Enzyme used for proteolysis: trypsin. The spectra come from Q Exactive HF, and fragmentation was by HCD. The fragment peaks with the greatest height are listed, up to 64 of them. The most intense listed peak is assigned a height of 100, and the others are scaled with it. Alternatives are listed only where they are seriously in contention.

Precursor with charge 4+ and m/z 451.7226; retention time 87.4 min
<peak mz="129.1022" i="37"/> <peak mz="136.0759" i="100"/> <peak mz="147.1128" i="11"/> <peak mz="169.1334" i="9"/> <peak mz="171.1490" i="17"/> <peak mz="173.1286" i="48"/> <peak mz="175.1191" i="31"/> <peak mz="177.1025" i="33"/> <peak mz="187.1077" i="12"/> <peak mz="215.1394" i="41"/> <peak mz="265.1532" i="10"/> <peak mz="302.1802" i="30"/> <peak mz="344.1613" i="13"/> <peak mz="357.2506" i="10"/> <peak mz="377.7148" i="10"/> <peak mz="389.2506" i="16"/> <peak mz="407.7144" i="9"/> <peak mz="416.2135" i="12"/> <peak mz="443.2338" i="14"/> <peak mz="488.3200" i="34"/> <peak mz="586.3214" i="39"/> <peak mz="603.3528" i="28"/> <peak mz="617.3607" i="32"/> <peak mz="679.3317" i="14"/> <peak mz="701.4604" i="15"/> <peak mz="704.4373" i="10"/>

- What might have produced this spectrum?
  LEGFDNKDMHEVITR (prob. 99%)

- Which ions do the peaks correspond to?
  - y1 +R, 175.1191
- y3 +IT, 389.2506
- y4 +V, 488.3200
- y5 +E, 617.3607
- y6²⁺ +H, 377.7148
- y7²⁺ +M, 443.2338
- y11²⁺, 679.3317
- a2, 215.1394

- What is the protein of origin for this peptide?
  Glycine--tRNA ligase (gars-1, Q10039), residues 256 to 270.

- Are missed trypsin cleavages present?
  Count: 1. Location: after K7.

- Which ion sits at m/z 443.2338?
  It is y7²⁺ at m/z 443.2338: the last 7 residues (MHEVITR), charge 2+.